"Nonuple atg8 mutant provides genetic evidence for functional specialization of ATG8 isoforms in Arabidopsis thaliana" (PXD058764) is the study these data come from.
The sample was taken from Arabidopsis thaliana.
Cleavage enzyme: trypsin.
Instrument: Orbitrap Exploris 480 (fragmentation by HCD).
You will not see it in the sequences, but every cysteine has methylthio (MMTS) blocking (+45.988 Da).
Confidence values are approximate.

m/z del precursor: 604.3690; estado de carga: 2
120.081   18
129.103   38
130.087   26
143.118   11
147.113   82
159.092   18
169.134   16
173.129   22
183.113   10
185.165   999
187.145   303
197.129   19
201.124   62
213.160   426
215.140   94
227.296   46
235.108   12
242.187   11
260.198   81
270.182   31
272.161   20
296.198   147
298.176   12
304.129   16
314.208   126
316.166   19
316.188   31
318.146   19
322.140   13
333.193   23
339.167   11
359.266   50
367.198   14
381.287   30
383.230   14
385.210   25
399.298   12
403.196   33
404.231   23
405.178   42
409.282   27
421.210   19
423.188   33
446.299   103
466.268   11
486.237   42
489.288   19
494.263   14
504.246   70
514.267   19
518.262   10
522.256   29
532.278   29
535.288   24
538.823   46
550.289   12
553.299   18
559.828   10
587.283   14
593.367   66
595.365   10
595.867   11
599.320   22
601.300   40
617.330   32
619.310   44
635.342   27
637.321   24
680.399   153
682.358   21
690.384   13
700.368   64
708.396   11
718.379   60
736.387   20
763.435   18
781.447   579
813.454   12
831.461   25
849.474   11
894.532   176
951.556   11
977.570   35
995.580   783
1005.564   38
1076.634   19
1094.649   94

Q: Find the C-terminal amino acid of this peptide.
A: Lysine (K).

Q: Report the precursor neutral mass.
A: (m/z − 1.00728) × 2 = 1206.723 Da.

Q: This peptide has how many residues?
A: 11 residues long.

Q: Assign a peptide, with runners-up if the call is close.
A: IVTITSFSVIK
Probability: 99%
Next best: none found

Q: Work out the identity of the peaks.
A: 147.113 y1, 260.198 y2, 359.266 y3, 446.299 y4, 593.367 y5, 680.399 y6, 781.447 y7, 894.532 y8, 995.580 y9, 1094.649 y10, 213.160 b2, 314.208 b3, 849.474 b8, 129.103 y1-H2O, 130.087 y1-NH3, 242.187 y2-H2O, 763.435 y7-H2O, 977.570 y9-H2O, 489.288 y9-H2O²⁺, 1076.634 y10-H2O, 538.823 y10-H2O²⁺, 296.198 b3-H2O, 409.282 b4-H2O, 831.461 b8-H2O, 185.165 a2, 595.365 precursor-H2O²⁺, 173.129 int. VT-CO, 183.113 int. VT-H2O, 187.145 int. TI-CO, 197.129 int. TI-H2O, 201.124 int. VT, 215.140 int. TI, 235.108 int. SF, 298.176 int. TIT-H2O, 304.129 int. SFS-H2O, 316.188 int. TIT, 322.140 int. SFS, 421.210 int. SFSV, 423.188 int. TSFS, 120.081 F immonium, 595.867 precursor-H2O²⁺+i

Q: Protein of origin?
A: TRAF-like family protein (At5g26280, A0A1P8BA53), residues 82 to 92; it is shared, with other genes numbering 10.